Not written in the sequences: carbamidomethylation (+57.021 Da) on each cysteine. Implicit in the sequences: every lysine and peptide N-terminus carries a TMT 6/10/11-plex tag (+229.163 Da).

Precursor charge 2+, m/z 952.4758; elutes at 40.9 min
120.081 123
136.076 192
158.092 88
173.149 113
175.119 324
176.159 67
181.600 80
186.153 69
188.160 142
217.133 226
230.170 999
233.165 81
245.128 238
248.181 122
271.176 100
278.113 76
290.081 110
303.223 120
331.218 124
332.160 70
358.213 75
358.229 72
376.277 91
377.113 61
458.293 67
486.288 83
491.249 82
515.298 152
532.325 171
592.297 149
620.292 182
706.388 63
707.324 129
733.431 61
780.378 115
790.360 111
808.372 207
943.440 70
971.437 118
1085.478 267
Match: TCESTYNLSSPFLR (prob. 99%)
Monoisotopic mass: 1902.9349 Da; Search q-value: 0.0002; Residues the ladder does not order: P11-L13
Interpreted peaks: 120.08 immonium F, 136.08 immonium Y, 158.09 y1-NH3, 175.12 y1, 217.13 internal PF-CO, 230.17 cleaved tag, 245.13 internal PF, 271.18 y2-NH3, 278.11 internal YN, 290.08 internal CE, 303.22 a1, 331.22 b1, 332.16 internal SPF, 358.21 internal PFL, 377.11 internal CES, 491.25 b2, 515.30 y4-NH3, 532.33 y4, 592.30 a3, 620.29 b3, 706.39 y6, 707.32 b4, 780.38 a5, 790.36 b5-H2O, 808.37 b5, 943.44 a6, 971.44 b6, 1085.48 b7

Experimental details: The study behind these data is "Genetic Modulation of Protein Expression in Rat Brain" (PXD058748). Sample organism: Rattus norvegicus. The sample: material: whole brain. Protein cleavage by trypsin. How were the spectra acquired? On Orbitrap Fusion, using HCD.